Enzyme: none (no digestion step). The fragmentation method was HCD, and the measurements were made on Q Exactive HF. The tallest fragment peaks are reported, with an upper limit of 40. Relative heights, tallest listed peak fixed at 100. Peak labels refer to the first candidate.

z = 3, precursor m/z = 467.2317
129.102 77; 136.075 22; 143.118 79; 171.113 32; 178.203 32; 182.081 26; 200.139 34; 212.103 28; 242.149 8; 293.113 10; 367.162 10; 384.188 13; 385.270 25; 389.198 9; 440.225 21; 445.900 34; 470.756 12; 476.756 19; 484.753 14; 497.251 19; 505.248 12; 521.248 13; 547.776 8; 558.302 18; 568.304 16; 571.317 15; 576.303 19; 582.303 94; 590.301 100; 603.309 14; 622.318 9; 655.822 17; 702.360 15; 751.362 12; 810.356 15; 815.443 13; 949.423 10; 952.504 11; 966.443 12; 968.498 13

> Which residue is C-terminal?
A (alanine).

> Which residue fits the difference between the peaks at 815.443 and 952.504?
For a gap of 137.061, the match is histidine (H), with residue mass 137.059.

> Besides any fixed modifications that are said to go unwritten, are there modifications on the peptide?
Yes. To report: oxidation on M13.

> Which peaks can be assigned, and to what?
a2 (143.118); b2 (171.113); b3 (242.149); y4-CH4SO (384.188); p-CH4SO^3+ (445.900); b10^2+ (476.756); y5-CH4SO (521.248); b7 (571.317); b12^2+ (582.303); b13^2+ (655.822); b8 (702.360); b9 (815.443); b10 (952.504); y10-CH4SO (966.443)

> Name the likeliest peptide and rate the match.
#1 GIAKGSGMIHPNM(+15.99)A [98%]

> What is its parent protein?
Arginine biosynthesis bifunctional protein ArgJ, chloroplastic (PHYPADRAFT_213576, A9SLE5), residues 287 to 300; number of other genes with the same peptide: 1.

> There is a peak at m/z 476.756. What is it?
The peak at m/z 476.756 comes from b10^2+, that is, the first 10 residues (GIAKGSGMIH), charge 2+.

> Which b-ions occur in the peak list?
b2, b3, b7, b8, b9, b10, b12 and b13.

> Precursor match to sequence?
Error in ppm: -1.1 (calculated m/z 467.2322).